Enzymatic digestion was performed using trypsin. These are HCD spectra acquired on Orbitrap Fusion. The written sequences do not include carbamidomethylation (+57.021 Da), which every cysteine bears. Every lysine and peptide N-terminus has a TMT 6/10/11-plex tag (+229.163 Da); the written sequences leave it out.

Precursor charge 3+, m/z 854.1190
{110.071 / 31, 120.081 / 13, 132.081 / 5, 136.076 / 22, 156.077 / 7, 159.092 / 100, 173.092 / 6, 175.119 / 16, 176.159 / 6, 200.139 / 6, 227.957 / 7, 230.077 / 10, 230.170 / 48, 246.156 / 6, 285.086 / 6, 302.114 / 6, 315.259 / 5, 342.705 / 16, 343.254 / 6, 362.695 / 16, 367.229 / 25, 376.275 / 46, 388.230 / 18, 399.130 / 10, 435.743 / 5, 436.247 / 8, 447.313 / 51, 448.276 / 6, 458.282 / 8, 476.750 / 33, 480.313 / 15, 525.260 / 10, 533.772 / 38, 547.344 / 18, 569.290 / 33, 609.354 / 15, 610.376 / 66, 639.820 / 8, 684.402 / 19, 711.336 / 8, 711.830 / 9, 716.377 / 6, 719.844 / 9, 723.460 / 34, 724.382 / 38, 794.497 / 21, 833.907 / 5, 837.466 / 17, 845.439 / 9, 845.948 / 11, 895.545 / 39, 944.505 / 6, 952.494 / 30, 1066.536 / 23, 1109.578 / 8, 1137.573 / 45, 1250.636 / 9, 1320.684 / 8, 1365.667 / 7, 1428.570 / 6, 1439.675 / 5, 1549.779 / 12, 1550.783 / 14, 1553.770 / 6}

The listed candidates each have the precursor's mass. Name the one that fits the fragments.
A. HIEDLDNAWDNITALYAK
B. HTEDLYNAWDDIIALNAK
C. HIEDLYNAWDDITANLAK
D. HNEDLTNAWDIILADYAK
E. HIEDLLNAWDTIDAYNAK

A
b and y ions matched in the spectrum: 20 for A, 3 for B, 8 for C, 4 for D and 8 for E.

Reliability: confident
Matched peaks: 159.092 -> W immonium; 610.376 -> y3; 447.313 -> y2; 230.170 -> cleaved tag; 376.275 -> y1; 1137.573 -> b8; 895.545 -> y6; 533.772 -> b7^2; 724.382 -> b4; 723.460 -> y4; 569.290 -> b8^2; 476.750 -> b6^2; 110.071 -> H immonium; 952.494 -> b6; 367.229 -> b1; 1066.536 -> b7; 136.076 -> Y immonium; 794.497 -> y5; 837.466 -> b5; 362.695 -> b4^2; 480.313 -> b2; 609.354 -> b3; 230.077 -> int(DN); 525.260 -> b7-NH3^2; 719.844 -> b10^2; 711.336 -> b10-NH3^2; 1109.578 -> a8; 302.114 -> int(WD); 173.092 -> int(TA); 448.276 -> y6^2